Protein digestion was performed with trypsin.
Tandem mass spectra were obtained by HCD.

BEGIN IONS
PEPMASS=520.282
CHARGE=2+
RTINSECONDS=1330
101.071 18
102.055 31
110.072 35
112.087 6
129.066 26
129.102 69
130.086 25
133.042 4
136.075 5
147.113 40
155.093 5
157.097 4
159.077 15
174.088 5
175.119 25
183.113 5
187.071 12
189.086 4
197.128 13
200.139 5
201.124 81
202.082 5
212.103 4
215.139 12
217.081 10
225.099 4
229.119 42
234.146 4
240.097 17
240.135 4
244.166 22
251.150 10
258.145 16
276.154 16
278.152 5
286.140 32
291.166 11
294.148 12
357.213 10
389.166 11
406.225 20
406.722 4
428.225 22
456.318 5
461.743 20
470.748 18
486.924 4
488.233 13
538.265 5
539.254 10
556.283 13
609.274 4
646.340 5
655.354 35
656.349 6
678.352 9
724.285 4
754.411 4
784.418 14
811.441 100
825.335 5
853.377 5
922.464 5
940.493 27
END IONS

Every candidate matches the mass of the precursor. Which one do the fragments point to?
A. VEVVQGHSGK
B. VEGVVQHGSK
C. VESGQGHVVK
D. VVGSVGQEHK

VEGVVQHGSK, listed as B. Matched b and y ions per candidate: 8 for A, 12 for B, 6 for C and 3 for D.

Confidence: 0.99
Fragment matches:
101.071,immonium Q
102.055,immonium E
110.072,immonium H
129.102,y1-H2O
130.086,y1-NH3
147.113,y1
157.097,int GV
159.077,int EG-CO
187.071,int EG
201.124,a2
229.119,b2
234.146,y2
258.145,a3
286.140,b3
291.166,y3
406.225,y8 2+
428.225,y4
461.743,y9-H2O 2+
470.748,y9 2+
539.254,y5-NH3
556.283,y5
655.354,y6
811.441,y8
940.493,y9